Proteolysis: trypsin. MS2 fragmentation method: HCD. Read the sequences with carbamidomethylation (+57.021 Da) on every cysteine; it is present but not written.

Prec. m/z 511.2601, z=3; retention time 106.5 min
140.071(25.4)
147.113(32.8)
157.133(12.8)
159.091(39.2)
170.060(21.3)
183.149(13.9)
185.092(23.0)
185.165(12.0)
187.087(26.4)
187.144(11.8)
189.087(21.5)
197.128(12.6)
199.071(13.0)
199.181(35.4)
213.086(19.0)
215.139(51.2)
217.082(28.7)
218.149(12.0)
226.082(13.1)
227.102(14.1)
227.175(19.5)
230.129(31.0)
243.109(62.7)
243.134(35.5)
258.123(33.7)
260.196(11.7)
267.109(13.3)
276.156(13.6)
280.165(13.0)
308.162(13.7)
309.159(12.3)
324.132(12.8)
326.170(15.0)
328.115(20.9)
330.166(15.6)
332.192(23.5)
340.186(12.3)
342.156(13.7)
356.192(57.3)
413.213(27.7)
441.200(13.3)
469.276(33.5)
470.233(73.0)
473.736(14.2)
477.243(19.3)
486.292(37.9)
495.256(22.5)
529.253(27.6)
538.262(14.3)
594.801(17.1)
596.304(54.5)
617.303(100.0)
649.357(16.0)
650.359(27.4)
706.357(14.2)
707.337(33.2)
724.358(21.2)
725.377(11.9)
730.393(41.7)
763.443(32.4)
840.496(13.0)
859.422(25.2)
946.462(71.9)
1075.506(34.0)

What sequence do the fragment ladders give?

The precursor, m/z 511.2601 with charge state 3+, has neutral mass 1530.758 Da.

y ions in order from the C-terminus, measured from water plus a proton (19.018):
y1 147.113: +128.095 = K
y2 276.156: +129.043 = E
y3 413.213: +137.057 = H
y4 470.233: +57.020 = G
y5 617.303: +147.070 = F
y6 730.393: +113.090 = L/I
y7 859.422: +129.029 = E
y8 946.462: +87.040 = S
y9 1075.506: +129.044 = E
Beyond the last y ion, up to the whole peptide (MH+): 456.26 = a gap, left open

Sequence with mass gaps: <gap 456.26>ESELFGHEK. Leu and Ile weigh the same, so both are written L.

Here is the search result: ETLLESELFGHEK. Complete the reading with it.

Gap 456.26 -> ETLL (456.258)
The whole peptide comes to 1530.757 Da, against 1530.758 measured.

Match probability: 99%
Assigned peaks: 147.113 -> y1; 213.086 -> b2-H2O; 276.156 -> y2; 309.159 -> y5(2+); 324.132 -> int. GHE; 326.170 -> b3-H2O; 330.166 -> int. LES; 342.156 -> int. FGH; 413.213 -> y3; 470.233 -> y4; 473.736 -> y8(2+); 529.253 -> y9-H2O(2+); 538.262 -> y9(2+); 594.801 -> y10(2+); 617.303 -> y5; 730.393 -> y6; 859.422 -> y7; 946.462 -> y8; 1075.506 -> y9
Likely interfering peptide: NQILVELQTYNAK (3+), giving 218.149 -> y2; 243.109 -> b2; 332.192 -> y3; 356.192 -> b3; 469.276 -> b4; 495.256 -> y4; 596.304 -> y5; 724.358 -> y6